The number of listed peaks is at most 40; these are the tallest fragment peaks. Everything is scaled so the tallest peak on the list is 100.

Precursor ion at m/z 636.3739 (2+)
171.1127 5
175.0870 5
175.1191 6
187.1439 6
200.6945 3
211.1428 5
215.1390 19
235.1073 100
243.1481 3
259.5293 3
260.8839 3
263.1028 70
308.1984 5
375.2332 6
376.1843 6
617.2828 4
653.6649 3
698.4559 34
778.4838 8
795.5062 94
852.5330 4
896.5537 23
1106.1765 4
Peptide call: DFLTPPLLSVR(+14.02), probability 50%
Assignments: {"int. LT-CO": 187.1439, "int. PL": 211.1428, "int. LT": 215.1390, "a(2)": 235.1073, "b(2)": 263.1028, "int. PPL": 308.1984, "y(3)": 375.2332, "b(3)": 376.1843, "y(6)": 698.4559, "y(7)-NH3": 778.4838, "y(7)": 795.5062, "y(8)": 896.5537}

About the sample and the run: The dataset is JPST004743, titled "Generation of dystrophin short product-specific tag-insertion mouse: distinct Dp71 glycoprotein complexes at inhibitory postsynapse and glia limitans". The analysed material came from Mus musculus. Digested with trypsin. The measurements used Q Exactive as the mass spectrometer and HCD for fragmentation.